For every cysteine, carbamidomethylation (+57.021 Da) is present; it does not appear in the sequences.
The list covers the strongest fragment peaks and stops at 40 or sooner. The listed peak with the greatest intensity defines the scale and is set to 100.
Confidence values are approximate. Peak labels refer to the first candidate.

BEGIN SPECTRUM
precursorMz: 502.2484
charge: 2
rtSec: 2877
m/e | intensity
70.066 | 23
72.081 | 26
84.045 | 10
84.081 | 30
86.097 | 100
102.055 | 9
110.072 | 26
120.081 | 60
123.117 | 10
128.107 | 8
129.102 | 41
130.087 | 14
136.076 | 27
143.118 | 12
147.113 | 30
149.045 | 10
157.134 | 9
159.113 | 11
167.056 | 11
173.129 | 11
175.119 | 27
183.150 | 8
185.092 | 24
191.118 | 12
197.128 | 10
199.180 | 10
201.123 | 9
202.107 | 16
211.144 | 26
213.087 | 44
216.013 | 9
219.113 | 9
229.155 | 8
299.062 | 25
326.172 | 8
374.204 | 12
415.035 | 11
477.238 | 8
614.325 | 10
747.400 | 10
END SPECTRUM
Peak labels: no assignments
Suggested sequence: unidentified

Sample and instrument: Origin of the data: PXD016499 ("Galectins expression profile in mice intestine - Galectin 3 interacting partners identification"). Sample source (organism): Mus musculus. Recorded for this sample: strain: C57BL/6; material: jejunum enterocytes. Proteins were subjected to digestion with trypsin. For these spectra the fragmentation method was HCD.